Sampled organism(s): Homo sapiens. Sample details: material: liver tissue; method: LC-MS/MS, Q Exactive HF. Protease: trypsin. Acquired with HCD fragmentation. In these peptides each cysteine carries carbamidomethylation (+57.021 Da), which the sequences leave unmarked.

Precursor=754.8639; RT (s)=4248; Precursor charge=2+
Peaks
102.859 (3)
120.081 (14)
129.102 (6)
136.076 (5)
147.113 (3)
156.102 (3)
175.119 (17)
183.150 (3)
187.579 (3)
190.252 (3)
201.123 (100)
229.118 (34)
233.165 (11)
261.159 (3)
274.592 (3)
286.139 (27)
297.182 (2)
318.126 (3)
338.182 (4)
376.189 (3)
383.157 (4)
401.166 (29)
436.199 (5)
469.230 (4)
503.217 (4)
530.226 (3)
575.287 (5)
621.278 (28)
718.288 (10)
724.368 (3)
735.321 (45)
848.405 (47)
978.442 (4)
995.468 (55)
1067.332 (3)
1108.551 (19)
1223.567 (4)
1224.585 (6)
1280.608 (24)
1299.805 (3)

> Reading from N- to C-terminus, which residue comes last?
Arginine (R).

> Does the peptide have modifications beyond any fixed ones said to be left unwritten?
No.

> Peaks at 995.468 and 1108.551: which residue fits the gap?
A residue mass of 113.084, that of leucine or isoleucine (L/I), matches the observed gap of 113.083.

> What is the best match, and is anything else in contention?
DIGDLFLNGQTCR
Assignment confidence: 0.99

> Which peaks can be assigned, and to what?
120.081 F immonium | 175.119 y1 | 201.123 a2 | 229.118 b2 | 233.165 int. LF-CO | 261.159 int. LF | 286.139 b3 | 318.126 y2-NH3 | 376.189 int. DLF | 383.157 b4-H2O | 401.166 b4 | 436.199 y3 | 621.278 y5 | 718.288 y6-NH3 | 735.321 y6 | 848.405 y7 | 978.442 y8-NH3 | 995.468 y8 | 1108.551 y9 | 1223.567 y10 | 1280.608 y11

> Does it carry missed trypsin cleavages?
Missed sites: 0.

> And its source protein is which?
Stabilin-2 (STAB2, Q8WWQ8), residues 1849 to 1861.

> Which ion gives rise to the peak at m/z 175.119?
Assignment for m/z 175.119: y1, i.e. the last residue (R), charge 1+.